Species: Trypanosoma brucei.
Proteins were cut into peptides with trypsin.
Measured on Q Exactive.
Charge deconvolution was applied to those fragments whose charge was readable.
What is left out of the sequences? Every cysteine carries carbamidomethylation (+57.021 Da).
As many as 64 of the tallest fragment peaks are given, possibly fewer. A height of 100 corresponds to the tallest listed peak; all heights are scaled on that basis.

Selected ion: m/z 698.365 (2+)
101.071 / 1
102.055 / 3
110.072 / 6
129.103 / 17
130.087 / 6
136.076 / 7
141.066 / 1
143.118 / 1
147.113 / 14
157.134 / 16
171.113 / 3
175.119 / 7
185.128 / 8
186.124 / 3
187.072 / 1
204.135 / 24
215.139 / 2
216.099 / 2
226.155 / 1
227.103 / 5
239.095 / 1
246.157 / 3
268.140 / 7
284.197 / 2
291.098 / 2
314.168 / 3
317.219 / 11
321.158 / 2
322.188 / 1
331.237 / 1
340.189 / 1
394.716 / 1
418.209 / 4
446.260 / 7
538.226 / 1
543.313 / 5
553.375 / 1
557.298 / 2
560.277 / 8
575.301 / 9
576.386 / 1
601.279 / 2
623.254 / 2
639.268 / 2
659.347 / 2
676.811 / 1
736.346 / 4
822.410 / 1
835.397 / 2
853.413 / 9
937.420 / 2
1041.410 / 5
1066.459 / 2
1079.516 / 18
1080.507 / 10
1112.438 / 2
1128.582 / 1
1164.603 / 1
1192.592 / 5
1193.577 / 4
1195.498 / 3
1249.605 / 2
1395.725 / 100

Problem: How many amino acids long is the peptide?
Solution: Peptide length = 14 residues.

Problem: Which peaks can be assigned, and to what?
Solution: 1395.725 p+, 204.135 y2+, 1079.516 b11+, 129.103 y1-H2O+, 147.113 y1+, 317.219 y3+, 853.413 b9+, 446.260 y4+, 268.140 b2+, 130.087 y1-NH3+, 543.313 y5+, 1192.592 b12+, 418.209 b9-H2O++, 186.124 y2-H2O+, 102.055 immonium E, 835.397 b9-H2O+, 1249.605 b13+, 1164.603 a12+, 1128.582 y12+, 394.716 y8++, 101.071 immonium Q

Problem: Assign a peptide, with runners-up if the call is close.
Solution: [Gln->pyro-Glu]-QRPGVSGTSPELGK (99%)

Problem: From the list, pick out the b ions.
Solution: b2, b9, b11, b12 and b13.